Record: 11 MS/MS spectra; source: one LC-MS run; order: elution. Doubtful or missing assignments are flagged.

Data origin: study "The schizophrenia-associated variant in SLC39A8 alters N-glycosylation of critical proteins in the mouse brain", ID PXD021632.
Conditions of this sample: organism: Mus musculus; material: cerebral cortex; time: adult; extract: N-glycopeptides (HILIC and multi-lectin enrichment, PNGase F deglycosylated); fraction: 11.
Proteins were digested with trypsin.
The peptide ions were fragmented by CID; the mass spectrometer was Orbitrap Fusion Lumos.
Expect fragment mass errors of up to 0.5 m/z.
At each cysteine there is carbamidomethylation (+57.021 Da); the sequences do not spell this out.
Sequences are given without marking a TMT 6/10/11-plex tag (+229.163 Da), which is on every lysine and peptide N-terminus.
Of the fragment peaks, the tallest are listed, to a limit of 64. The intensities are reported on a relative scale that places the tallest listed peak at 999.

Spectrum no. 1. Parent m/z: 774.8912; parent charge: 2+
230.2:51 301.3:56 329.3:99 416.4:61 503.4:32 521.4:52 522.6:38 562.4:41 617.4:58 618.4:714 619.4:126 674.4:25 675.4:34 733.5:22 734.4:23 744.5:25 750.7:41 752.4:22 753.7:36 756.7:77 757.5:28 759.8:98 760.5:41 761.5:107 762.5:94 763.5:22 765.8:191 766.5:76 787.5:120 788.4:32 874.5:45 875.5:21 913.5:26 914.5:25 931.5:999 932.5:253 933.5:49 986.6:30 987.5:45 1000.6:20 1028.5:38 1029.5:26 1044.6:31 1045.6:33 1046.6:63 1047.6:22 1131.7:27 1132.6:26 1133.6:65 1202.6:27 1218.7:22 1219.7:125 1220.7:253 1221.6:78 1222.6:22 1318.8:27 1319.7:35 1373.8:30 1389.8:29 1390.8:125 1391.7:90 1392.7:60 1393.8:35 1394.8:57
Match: VSSN[+0.9840]GSPQGSSVGR (confidence 98%)
Precursor mass error: -4.1 ppm
Share of listed intensity explained: 70%
Backbone bonds with an ion: 10 of 13
Precursor neutral mass: 1547.768 Da
Identified fragments: 301.3 a(1); 329.3 b(1); 416.4 b(2); 503.4 b(3); 562.4 y(6); 618.4 b(4); 619.4 b(4) M+1; 675.4 b(5); 734.4 a(6); 744.5 b(6)-H2O; 762.5 b(6); 763.5 b(6) M+1; 765.8 parent-H2O++; 787.5 y(8); 788.4 y(8) M+1; 874.5 y(9); 875.5 y(9) M+1; 913.5 y(10)-H2O; 931.5 y(10); 932.5 y(10) M+1; 987.5 b(8); 1028.5 y(11)-H2O; 1044.6 b(9); 1046.6 y(11); 1047.6 y(11) M+1; 1131.7 b(10); 1133.6 y(12); 1202.6 y(13)-H2O; 1218.7 b(11); 1220.7 y(13); 1221.6 y(13) M+1

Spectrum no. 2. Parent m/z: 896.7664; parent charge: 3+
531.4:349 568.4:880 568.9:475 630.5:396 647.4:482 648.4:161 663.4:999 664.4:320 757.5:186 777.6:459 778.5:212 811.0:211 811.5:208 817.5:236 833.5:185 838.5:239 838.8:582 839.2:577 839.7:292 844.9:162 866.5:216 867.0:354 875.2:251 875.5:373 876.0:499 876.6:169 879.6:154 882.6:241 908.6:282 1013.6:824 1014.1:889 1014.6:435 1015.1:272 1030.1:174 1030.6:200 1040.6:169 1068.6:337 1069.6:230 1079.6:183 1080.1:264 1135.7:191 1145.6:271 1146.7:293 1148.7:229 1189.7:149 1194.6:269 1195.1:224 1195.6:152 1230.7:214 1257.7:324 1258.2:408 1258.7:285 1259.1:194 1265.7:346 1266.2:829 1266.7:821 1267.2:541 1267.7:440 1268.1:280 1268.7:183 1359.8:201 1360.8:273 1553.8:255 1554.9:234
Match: ATEVFMCPLCDKN[+0.9840]CSLQR (confidence 95%)
Precursor mass error: -6.4 ppm
Share of listed intensity explained: 33%
Backbone bonds with an ion: 8 of 17
Precursor neutral mass: 2687.277 Da
Identified fragments: 531.4 b(3); 568.4 y(7)++; 630.5 b(4); 663.4 y(5); 664.4 y(5) M+1; 777.6 b(11)++ or b(5); 811.0 y(11)++; 908.6 b(6); 1013.6 b(13)++; 1030.1 y(14)++; 1040.6 a(7); 1068.6 b(7); 1069.6 b(7) M+1; 1079.6 y(15)++; 1135.7 y(7); 1194.6 y(17)++; 1257.7 b(17)++; 1553.8 b(11); 1554.9 b(11) M+1

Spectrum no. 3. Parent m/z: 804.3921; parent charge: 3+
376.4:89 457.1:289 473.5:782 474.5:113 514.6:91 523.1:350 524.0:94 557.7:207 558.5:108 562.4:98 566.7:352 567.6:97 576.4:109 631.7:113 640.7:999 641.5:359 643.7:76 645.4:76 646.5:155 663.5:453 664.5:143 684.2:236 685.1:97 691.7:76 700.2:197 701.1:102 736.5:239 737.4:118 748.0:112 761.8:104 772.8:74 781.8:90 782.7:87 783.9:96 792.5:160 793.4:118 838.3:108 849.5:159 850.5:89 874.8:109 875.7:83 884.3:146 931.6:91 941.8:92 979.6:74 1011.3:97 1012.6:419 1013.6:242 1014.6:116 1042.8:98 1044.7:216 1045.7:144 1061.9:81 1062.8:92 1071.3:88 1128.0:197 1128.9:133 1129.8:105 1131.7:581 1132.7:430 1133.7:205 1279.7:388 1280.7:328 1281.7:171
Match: NSMTPGN[+0.9840]LSPGIYLCN[+0.9840]ATNR (confidence 30%); alternatively NSMTPGNLSPGIYLCN[+0.9840]ATNR at M+1 (confidence 25%); alternatively NSMTPGN[+0.9840]LSPGIYLCNATN[+0.9840]R (confidence 20%)
Precursor neutral mass: 2410.154 Da
Identified fragments for the first candidate: 562.4 b(3); 576.4 y(5); 640.7 y(11)++; 645.4 b(4)-H2O; 663.5 b(4); 664.5 b(4) M+1; 684.2 y(12)++; 691.7 b(12)-H2O++; 736.5 y(6); 737.4 y(6) M+1; 772.8 b(13)-H2O++; 849.5 y(7); 850.5 y(7) M+1; 1012.6 y(8); 1013.6 y(8) M+1; 1279.7 y(11); 1280.7 y(11) M+1

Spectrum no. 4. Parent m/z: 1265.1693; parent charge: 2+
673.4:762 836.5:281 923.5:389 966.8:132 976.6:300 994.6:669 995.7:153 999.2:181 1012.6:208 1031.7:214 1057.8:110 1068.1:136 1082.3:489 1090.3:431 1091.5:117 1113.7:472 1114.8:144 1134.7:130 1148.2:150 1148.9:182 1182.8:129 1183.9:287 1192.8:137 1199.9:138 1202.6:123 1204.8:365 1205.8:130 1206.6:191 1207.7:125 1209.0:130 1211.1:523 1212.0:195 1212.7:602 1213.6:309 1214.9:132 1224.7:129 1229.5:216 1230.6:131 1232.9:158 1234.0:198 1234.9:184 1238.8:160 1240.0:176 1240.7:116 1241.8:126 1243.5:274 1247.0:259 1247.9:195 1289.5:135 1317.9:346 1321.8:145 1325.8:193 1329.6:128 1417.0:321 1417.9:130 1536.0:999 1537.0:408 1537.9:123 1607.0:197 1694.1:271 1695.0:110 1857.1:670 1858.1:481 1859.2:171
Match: ALSGN[+0.9840]YSAPLIVTSSSNSVYLR (confidence 85%)
Precursor mass error: -3.3 ppm
Share of listed intensity explained: 55%
Backbone bonds with an ion: 8 of 21
Precursor neutral mass: 2528.324 Da
Identified fragments: 673.4 b(5); 836.5 b(6); 923.5 b(7); 976.6 b(8)-H2O; 994.6 b(8); 995.7 b(8) M+1; 1012.6 y(9); 1113.7 y(10); 1114.8 y(10) M+1; 1204.8 b(10); 1205.8 b(10) M+1; 1212.7 y(11); 1213.6 y(11) M+1; 1317.9 b(11); 1325.8 y(12); 1417.0 b(12); 1417.9 b(12) M+1; 1536.0 y(14); 1537.0 y(14) M+1; 1607.0 y(15); 1694.1 y(16); 1695.0 y(16) M+1; 1857.1 y(17); 1858.1 y(17) M+1

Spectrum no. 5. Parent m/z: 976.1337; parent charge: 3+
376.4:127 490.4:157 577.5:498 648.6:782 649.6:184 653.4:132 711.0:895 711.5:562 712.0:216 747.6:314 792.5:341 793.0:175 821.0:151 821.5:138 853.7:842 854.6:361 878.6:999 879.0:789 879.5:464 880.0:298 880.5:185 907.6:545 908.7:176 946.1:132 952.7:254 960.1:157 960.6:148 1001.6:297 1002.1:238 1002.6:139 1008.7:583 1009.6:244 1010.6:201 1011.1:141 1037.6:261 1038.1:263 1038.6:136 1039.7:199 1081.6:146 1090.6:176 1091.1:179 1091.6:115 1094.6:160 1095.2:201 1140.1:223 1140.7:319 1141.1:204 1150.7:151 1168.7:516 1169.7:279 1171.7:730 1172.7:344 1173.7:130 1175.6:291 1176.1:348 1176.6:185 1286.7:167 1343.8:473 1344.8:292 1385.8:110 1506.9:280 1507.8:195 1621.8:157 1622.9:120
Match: LTFFN[+0.9840]VSEHDYGN[+0.9840]YTCVASNK (confidence 95%)
Precursor mass error: -3.6 ppm
Share of listed intensity explained: 67%
Backbone bonds with an ion: 16 of 20
Precursor neutral mass: 2925.379 Da
Identified fragments: 376.4 y(1); 490.4 y(2); 577.5 y(3); 648.6 y(4); 649.6 y(4) M+1; 653.4 b(9)++ or y(15)-H2O+++; 711.0 b(10)++; 747.6 y(5); 792.5 b(11)++; 821.0 b(12)++; 853.7 b(5); 854.6 b(5) M+1; 878.6 b(13)++; 907.6 y(6); 908.7 y(6) M+1; 952.7 b(6); 960.1 b(14)++; 1001.6 b(15)-H2O++; 1008.7 y(7); 1009.6 y(7) M+1; 1037.6 y(16)++; 1039.7 b(7); 1081.6 b(16)-H2O++; 1090.6 b(16)++; 1095.2 y(17)++; 1140.1 b(17)++; 1150.7 b(8)-H2O; 1168.7 b(8) or y(18)++; 1171.7 y(8); 1172.7 y(8) M+1; 1175.6 b(18)++; 1286.7 y(9); 1343.8 y(10); 1344.8 y(10) M+1; 1506.9 y(11); 1507.8 y(11) M+1; 1621.8 y(12); 1622.9 y(12) M+1

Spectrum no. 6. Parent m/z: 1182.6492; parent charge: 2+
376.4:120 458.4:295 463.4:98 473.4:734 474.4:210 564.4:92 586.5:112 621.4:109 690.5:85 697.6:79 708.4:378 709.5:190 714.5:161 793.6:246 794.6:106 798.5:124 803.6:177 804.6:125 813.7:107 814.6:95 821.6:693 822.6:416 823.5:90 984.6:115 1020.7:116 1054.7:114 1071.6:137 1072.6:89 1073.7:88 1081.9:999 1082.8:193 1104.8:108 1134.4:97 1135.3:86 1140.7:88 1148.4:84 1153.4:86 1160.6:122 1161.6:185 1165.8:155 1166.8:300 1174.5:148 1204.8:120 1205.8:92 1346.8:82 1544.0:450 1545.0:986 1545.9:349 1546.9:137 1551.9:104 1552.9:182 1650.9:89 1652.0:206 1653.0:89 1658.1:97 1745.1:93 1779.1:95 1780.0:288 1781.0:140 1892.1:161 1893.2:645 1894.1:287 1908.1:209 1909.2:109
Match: LN[+0.9840]YSLPTGQSMEVQLPK (confidence 95%)
Precursor mass error: +1.1 ppm
Share of listed intensity explained: 40%
Backbone bonds with an ion: 11 of 16
Precursor neutral mass: 2363.284 Da
Identified fragments: 376.4 y(1); 458.4 b(2); 473.4 y(2); 474.4 y(2) M+1; 586.5 y(3); 621.4 b(3); 690.5 b(4)-H2O; 697.6 y(4)-NH3; 708.4 b(4); 709.5 b(4) M+1; 714.5 y(4); 793.6 a(5); 803.6 b(5)-H2O; 813.7 y(5); 821.6 b(5); 822.6 b(5) M+1; 1073.7 y(7); 1204.8 b(9); 1205.8 b(9) M+1; 1544.0 y(12); 1551.9 b(12); 1650.9 b(13); 1779.1 b(14); 1892.1 b(15)

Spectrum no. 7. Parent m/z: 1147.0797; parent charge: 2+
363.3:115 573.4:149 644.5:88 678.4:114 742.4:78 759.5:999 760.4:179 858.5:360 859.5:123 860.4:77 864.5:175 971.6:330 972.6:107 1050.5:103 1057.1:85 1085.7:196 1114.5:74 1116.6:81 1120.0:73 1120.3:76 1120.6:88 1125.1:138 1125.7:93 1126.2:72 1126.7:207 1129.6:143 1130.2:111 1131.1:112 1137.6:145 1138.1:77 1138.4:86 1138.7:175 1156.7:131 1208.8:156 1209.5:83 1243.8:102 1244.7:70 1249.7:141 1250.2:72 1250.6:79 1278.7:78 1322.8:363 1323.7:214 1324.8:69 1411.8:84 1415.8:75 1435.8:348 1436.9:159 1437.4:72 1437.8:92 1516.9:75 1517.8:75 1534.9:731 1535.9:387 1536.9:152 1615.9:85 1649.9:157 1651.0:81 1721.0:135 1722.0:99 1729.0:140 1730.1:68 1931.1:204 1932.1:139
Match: NTQADVINASWSVLSN[+0.9840]STR (confidence 98%)
Precursor mass error: -4.4 ppm
Share of listed intensity explained: 70%
Backbone bonds with an ion: 12 of 18
Precursor neutral mass: 2292.145 Da
Identified fragments: 363.3 y(3); 573.4 b(3); 644.5 b(4); 678.4 y(6); 742.4 b(5)-NH3; 759.5 b(5); 858.5 b(6); 859.5 b(6) M+1; 864.5 y(8); 971.6 b(7); 972.6 b(7) M+1; 1050.5 y(9); 1085.7 b(8); 1120.6 y(10)-NH3; 1137.6 y(10); 1138.4 parent-H2O++; 1156.7 b(9); 1208.8 y(11); 1243.8 b(10); 1244.7 b(10) M+1; 1322.8 y(12); 1323.7 y(12) M+1; 1411.8 b(11)-H2O; 1435.8 y(13); 1436.9 y(13) M+1; 1534.9 y(14); 1535.9 y(14) M+1; 1615.9 b(13); 1649.9 y(15); 1651.0 y(15) M+1; 1721.0 y(16); 1722.0 y(16) M+1; 1729.0 b(14); 1730.1 b(14) M+1; 1931.1 b(16)

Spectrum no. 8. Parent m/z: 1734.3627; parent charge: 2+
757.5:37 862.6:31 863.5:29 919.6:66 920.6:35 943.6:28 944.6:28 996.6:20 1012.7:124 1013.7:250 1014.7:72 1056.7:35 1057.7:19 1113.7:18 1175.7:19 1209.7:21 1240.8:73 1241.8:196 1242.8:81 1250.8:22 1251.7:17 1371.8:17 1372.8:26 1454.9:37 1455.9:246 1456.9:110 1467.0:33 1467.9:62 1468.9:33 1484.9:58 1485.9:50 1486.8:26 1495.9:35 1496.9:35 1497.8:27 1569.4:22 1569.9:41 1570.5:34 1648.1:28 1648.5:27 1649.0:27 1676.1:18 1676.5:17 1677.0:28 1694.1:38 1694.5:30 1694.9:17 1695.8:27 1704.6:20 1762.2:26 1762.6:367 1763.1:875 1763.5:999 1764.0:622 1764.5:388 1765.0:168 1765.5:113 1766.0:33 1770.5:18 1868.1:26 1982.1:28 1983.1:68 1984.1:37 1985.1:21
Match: WLVEWLGHTNATVEDIYCEGPPEYK at M+3 (confidence 60%); alternatively WLVEWLGHTN[+0.9840]ATVEDIYCEGPPEYK at M+2 (confidence 30%)
The 1 Da shift has two readings: isotope or deamidation.
Precursor neutral mass: 3466.711 Da (M+3 peak)
Identified fragments for the first candidate: 757.5 b(4); 862.6 y(5); 919.6 y(6); 920.6 y(6) M+1; 943.6 b(5); 1056.7 b(6); 1057.7 b(6) M+1; 1113.7 b(7); 1250.8 b(8); 1251.7 b(8) M+1; 1371.8 y(9); 1467.9 y(10)-NH3; 1484.9 y(10); 1485.9 y(10) M+1; 1982.1 y(15)-H2O; 1983.1 y(15)-NH3; 1984.1 y(15)-NH3 M+1

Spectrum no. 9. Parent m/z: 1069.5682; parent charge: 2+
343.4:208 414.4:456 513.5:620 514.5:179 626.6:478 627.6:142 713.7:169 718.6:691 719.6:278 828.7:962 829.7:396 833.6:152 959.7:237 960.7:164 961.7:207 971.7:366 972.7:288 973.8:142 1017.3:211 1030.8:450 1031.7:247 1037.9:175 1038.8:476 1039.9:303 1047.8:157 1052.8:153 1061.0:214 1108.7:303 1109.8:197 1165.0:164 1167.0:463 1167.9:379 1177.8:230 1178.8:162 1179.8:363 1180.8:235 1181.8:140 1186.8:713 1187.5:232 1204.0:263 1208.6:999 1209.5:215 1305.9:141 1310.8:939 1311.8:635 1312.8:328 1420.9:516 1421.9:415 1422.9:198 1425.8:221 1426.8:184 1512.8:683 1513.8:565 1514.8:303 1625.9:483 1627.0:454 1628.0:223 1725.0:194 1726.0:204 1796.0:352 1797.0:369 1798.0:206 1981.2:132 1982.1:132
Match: IAVISDMAFQN[+0.9840]LTSLER (confidence 98%)
Precursor mass error: -3.4 ppm
Share of listed intensity explained: 66%
Backbone bonds with an ion: 11 of 16
Precursor neutral mass: 2137.122 Da
Identified fragments: 343.4 b(1); 414.4 b(2); 513.5 b(3); 514.5 b(3) M+1; 626.6 b(4); 627.6 b(4) M+1; 713.7 b(5); 718.6 y(6); 719.6 y(6) M+1; 828.7 b(6); 829.7 b(6) M+1; 833.6 y(7); 959.7 b(7); 960.7 b(7) M+1; 961.7 y(8); 1030.8 b(8); 1031.7 b(8) M+1; 1061.0 parent-H2O++; 1108.7 y(9); 1109.8 y(9) M+1; 1177.8 b(9); 1178.8 b(9) M+1; 1179.8 y(10); 1180.8 y(10) M+1; 1305.9 b(10); 1310.8 y(11); 1311.8 y(11) M+1; 1420.9 b(11); 1421.9 b(11) M+1; 1425.8 y(12); 1426.8 y(12) M+1; 1512.8 y(13); 1513.8 y(13) M+1; 1625.9 y(14); 1627.0 y(14) M+1; 1725.0 y(15); 1726.0 y(15) M+1; 1796.0 y(16); 1797.0 y(16) M+1

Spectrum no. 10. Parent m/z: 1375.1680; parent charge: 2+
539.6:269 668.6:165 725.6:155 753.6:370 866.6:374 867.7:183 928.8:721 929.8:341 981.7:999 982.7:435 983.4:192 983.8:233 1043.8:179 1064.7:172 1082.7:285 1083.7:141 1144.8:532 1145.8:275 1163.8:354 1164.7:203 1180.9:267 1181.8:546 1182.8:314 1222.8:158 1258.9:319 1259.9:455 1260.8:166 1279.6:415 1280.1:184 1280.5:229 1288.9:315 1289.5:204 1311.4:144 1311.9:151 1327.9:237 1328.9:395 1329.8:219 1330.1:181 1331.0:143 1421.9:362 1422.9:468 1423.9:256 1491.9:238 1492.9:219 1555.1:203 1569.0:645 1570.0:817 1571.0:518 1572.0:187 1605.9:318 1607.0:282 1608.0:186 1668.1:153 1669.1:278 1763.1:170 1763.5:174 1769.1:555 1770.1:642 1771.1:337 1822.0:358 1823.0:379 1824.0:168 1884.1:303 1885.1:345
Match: N[+0.9840]CTFIN[+0.9840]TVFYNTDLFEYK (confidence 95%)
Precursor mass error: -6.7 ppm
Share of listed intensity explained: 63%
Backbone bonds with an ion: 12 of 17
Precursor neutral mass: 2748.321 Da
Identified fragments: 539.6 y(2); 668.6 y(3); 725.6 a(4); 753.6 b(4); 866.6 b(5); 867.7 b(5) M+1; 928.8 y(5); 929.8 y(5) M+1; 981.7 b(6); 982.7 b(6) M+1; 1043.8 y(6); 1064.7 b(7)-H2O; 1082.7 b(7); 1083.7 b(7) M+1; 1144.8 y(7); 1145.8 y(7) M+1; 1163.8 b(8)-H2O; 1181.8 b(8); 1182.8 b(8) M+1; 1258.9 y(8); 1311.9 b(9)-NH3; 1328.9 b(9); 1329.8 b(9) M+1; 1421.9 y(9); 1491.9 b(10); 1492.9 b(10) M+1; 1569.0 y(10); 1605.9 b(11); 1607.0 b(11) M+1; 1668.1 y(11); 1769.1 y(12); 1770.1 y(12) M+1; 1822.0 b(13); 1823.0 b(13) M+1; 1884.1 y(13); 1885.1 y(13) M+1

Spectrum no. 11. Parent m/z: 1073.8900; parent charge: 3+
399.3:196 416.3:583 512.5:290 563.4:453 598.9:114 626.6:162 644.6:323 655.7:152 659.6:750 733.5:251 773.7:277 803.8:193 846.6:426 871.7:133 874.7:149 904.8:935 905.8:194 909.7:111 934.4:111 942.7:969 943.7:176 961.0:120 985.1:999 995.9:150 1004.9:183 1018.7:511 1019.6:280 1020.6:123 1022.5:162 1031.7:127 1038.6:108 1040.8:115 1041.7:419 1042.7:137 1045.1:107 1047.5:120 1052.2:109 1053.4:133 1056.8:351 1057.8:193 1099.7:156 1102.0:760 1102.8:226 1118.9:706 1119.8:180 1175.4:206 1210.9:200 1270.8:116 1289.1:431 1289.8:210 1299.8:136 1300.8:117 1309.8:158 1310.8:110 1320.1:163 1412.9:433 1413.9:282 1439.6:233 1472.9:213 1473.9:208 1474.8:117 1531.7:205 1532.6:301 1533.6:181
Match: LSVDCVN[+0.9840]KTESN[+0.9840]LSIDIAFAYPFR (confidence 98%)
Precursor mass error: -2.9 ppm
Share of listed intensity explained: 38%
Backbone bonds with an ion: 12 of 23
Precursor neutral mass: 3218.648 Da
Identified fragments: 644.6 b(4); 803.8 b(10)++; 871.7 y(7); 904.8 b(12)++; 961.0 b(13)++; 1004.9 b(14)++; 1018.7 b(7); 1019.6 b(7) M+1; 1052.2 b(15)-H2O++; 1099.7 y(9); 1102.0 y(17)++; 1118.9 b(16)++; 1175.4 b(17)++; 1210.9 b(18)++; 1289.1 y(20)++; 1299.8 y(11); 1300.8 y(11) M+1; 1320.1 b(20)++; 1412.9 y(12); 1413.9 y(12) M+1; 1439.6 y(23)++